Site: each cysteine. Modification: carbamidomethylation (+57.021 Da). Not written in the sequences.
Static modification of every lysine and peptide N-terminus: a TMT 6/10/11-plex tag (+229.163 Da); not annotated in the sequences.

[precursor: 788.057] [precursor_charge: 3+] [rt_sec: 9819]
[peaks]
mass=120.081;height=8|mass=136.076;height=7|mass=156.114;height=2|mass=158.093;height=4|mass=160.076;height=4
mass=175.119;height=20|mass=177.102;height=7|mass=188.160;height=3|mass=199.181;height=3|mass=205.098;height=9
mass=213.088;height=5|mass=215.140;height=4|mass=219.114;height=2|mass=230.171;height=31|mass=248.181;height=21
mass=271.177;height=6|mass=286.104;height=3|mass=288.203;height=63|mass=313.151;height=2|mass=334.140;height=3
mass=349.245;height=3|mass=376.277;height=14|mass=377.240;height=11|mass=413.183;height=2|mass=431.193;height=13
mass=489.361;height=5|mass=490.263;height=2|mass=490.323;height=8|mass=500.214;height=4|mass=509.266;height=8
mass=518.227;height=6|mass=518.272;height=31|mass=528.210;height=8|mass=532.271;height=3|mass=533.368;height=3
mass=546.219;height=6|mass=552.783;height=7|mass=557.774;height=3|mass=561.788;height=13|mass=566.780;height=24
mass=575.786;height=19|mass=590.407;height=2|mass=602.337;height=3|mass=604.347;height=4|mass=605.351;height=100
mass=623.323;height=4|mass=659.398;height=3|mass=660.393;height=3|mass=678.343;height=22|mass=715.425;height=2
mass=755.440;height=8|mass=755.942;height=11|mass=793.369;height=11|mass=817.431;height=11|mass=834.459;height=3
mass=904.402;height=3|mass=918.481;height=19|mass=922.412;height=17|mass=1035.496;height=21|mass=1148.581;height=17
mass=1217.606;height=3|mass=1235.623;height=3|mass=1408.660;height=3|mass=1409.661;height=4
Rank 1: FLDPDM[Oxidation]YSLLEDSTSDLR [0.90]
Theoretical neutral mass: 2361.1249 Da
Intensity explained: 56%
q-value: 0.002
Protein: GPN-loop GTPase 3 (GPN3, Q9UHW5)
Location: 190-207
Organism: Homo sapiens
Residues whose order the peaks leave open: P4-D5, M6-Y7, S13-T14, S15-D16
Assigned peaks:
b3 605.351
y2 288.203
whole tag 230.171
y6 678.343
y9 1035.496
y1 175.119
y8 922.412
y10 1148.581
y7 793.369
b5 817.431
b1 377.240
b2 490.323
imm F 120.081
imm Y 136.076
y2-NH3 271.177
internal DP 213.088
y1-NH3 158.093
y8-H2O 904.402
a1 349.245
y11-H2O 1217.606
y11 1235.623
y4 490.263

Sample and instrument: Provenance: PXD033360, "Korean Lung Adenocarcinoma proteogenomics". Sample origin: Homo sapiens. Digestion: trypsin. Acquisition details: instrument Q Exactive, fragmentation HCD.